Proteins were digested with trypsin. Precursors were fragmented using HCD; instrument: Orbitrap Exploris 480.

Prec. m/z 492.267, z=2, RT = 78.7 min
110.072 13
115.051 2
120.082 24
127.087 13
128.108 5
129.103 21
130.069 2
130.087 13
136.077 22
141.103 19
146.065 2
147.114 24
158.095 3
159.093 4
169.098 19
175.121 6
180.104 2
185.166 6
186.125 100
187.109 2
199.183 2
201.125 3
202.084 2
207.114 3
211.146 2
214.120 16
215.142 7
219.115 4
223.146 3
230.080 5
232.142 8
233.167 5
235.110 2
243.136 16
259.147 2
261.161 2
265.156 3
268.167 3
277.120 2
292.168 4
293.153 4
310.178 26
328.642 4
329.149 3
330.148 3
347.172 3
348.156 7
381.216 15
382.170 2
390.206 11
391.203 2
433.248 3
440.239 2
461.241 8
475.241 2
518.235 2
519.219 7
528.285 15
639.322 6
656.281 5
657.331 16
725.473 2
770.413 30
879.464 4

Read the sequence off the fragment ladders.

The 2+ precursor ion, m/z 492.267, has neutral mass 982.519 Da.

The y series is read from the C-terminus and starts from water plus a proton (19.018):
y1 147.114: +128.096 = K
y2 310.178: +163.064 = Y
y3 381.216: +71.038 = A
y4 528.285: +147.069 = F
y5 657.331: +129.046 = E
y6 770.413: +113.082 = L/I
The last y ion falls 213.11 short of MH+, which corresponds to a gap consistent with G + R, or N + V

The steps fix {213.11}LEFAYK, where a mass stands for residues that they leave open. Each L may be isoleucine.

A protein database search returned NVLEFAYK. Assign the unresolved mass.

- NV: calculated 213.111, observed 213.11
Calculated mass 982.512 Da; observed 982.519 Da.

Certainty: 0.99
Peak labels: 120.08 = imm F, 129.10 = y1-H2O, 130.09 = y1-NH3, 136.08 = imm Y, 147.11 = y1, 186.13 = a2, 207.11 = AY-CO internal, 214.12 = b2, 215.14 = LE-CO internal, 219.12 = FA internal, 235.11 = AY internal, 243.14 = LE internal, 277.12 = EF internal, 292.17 = y2-H2O, 293.15 = y2-NH3, 310.18 = y2, 330.15 = EFA-H2O internal, 348.16 = EFA internal, 381.22 = y3, 390.21 = LEF internal, 461.24 = LEFA internal, 528.29 = y4, 639.32 = y5-H2O, 657.33 = y5, 770.41 = y6